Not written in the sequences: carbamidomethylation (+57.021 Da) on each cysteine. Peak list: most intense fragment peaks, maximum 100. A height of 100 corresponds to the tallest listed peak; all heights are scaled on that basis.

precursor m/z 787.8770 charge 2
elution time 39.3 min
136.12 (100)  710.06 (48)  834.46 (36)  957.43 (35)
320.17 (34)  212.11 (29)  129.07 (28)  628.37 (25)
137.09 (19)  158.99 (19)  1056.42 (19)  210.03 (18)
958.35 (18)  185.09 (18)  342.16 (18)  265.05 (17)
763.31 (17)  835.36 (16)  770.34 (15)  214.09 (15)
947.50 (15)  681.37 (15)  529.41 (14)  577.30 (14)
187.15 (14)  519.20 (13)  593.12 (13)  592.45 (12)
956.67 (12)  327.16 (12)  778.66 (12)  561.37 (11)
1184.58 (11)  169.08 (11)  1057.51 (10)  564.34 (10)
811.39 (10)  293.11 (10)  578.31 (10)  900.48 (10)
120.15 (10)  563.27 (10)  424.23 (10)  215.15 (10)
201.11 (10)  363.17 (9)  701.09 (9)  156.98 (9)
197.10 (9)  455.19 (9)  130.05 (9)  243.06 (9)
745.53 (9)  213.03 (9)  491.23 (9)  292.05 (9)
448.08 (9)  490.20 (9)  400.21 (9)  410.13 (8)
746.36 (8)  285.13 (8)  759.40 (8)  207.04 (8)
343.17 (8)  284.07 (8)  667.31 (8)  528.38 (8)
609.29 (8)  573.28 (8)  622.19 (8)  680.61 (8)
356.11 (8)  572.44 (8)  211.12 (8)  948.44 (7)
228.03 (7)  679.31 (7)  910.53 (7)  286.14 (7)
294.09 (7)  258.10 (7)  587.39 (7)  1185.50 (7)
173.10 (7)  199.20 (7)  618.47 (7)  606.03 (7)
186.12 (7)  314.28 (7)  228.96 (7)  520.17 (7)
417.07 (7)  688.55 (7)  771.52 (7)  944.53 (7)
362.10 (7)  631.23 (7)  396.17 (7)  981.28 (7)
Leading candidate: GVYAGAVGHWSYDGK(+8.01)
Certainty: 99%
Calculated monoisotopic mass: 1573.7405 Da
Share of listed intensity explained: 41%
Bonds covered: 13 of 14
Source protein: Anthranilate synthase component 1 (TRP2, P00899)
Protein positions: 429-443
Protein's organism: Saccharomyces cerevisiae
Measured neutral mass: 1573.739 Da
Stretches of unproven order: G14-K15
Explained peaks: a2 (129.07); imm Y (136.12); b2 (156.98); imm W (158.99); y2 (212.11); b3 (320.17); y3 (327.16); a4 (363.17); b5 (448.08); y4 (490.20); a6 (491.23); b6 (519.20); y10++ (564.34); y5 (577.30); y12++ (628.37); y13++ (710.06); y14++ (759.40); y6 (763.31); y7 (900.48); y8 (957.43); y8 13C (958.35); y9 (1056.42); y9 13C (1057.51); y11 (1184.58); y11 13C (1185.50)

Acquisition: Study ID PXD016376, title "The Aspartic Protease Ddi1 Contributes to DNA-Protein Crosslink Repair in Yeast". Derived from Saccharomyces cerevisiae. The study asks whether the conserved aspartic protease Ddi1 helps repair DNA-protein crosslinks in budding yeast. Chromatin from yeast lacking WSS1 and DDI1, complemented with either wild-type DDI1 or the protease-dead ddi1-D220A and treated with hydroxyurea, was compared by SILAC proteomics. Recorded for this sample: material: chromatin fraction. Protein cleavage by trypsin. Fragmentation was carried out by HCD, with Orbitrap Fusion as the instrument. Expect fragment mass errors of up to 0.5 m/z.